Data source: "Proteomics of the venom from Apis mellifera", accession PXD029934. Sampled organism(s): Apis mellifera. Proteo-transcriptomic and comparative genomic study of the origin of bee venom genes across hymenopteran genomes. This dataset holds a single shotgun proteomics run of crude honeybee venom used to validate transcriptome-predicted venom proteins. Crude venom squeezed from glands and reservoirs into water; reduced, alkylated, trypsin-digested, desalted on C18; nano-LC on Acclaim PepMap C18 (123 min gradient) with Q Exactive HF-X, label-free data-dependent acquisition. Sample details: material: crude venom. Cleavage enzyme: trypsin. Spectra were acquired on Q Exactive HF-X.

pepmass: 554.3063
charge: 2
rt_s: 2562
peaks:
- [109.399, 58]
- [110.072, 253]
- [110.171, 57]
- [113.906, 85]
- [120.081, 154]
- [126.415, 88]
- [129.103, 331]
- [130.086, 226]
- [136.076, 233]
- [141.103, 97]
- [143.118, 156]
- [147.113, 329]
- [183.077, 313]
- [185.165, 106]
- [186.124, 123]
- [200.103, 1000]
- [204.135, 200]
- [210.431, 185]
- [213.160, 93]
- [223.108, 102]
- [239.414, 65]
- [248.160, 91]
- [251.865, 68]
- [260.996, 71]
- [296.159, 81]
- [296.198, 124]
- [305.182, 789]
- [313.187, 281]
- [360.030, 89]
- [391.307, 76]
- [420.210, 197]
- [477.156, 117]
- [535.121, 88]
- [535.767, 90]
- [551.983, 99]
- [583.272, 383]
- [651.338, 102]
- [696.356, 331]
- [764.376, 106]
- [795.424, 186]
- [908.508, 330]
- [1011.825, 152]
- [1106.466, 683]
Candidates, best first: {"AQLVLYD[Carbamidomethyl]TK": "70%", "other": "30%"}
Marked peaks: 200.103 (b2), 583.272 (y4), 696.356 (y5), 129.103 (y1-18), 908.508 (y7), 147.113 (y1), 183.077 (b2-17), 313.187 (b3), 136.076 (Y immonium), 130.086 (y1-17), 420.210 (y3), 795.424 (y6), 185.165 (int. LV-28), 213.160 (int. LV), 248.160 (y2), 296.159 (b3-17)